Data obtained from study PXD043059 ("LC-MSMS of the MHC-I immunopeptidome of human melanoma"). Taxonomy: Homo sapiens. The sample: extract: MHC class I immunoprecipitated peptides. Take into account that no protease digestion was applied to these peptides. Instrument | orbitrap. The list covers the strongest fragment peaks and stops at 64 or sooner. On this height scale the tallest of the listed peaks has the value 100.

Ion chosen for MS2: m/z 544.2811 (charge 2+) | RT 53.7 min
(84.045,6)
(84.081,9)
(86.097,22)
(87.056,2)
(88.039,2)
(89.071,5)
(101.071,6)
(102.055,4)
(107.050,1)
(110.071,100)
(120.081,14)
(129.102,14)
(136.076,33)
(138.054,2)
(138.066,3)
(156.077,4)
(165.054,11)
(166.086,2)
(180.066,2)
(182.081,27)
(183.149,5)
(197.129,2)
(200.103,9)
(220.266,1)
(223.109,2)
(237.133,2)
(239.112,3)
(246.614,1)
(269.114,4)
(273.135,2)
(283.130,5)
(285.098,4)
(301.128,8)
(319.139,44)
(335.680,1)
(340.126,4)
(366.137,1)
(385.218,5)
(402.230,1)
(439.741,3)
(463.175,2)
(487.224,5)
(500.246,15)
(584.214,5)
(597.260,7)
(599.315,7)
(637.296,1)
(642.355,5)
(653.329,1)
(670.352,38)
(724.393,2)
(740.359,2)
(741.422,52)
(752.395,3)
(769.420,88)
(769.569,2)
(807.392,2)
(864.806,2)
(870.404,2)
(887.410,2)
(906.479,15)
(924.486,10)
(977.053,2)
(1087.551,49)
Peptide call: RLDDVAVHY
P(correct): 99%
Theoretical neutral mass: 1086.5458 Da
Mass error: +1.7 ppm
Explained intensity: 75%
Backbone bonds with an ion: 6 of 8
Residues the ladder does not order: R1-D3
Ions assigned: 86.097 (imm. L/I); 88.039 (imm. D); 110.071 (imm. H); 136.076 (imm. Y); 182.081 (y1); 237.133 (VH internal); 301.128 (y2-H2O); 319.139 (y2); 335.680 (b6^2); 385.218 (b3); 500.246 (b4); 599.315 (b5); 642.355 (a6); 653.329 (b6-NH3); 670.352 (b6); 741.422 (a7); 752.395 (b7-NH3); 769.420 (b7); 906.479 (b8); 1087.551 (parent)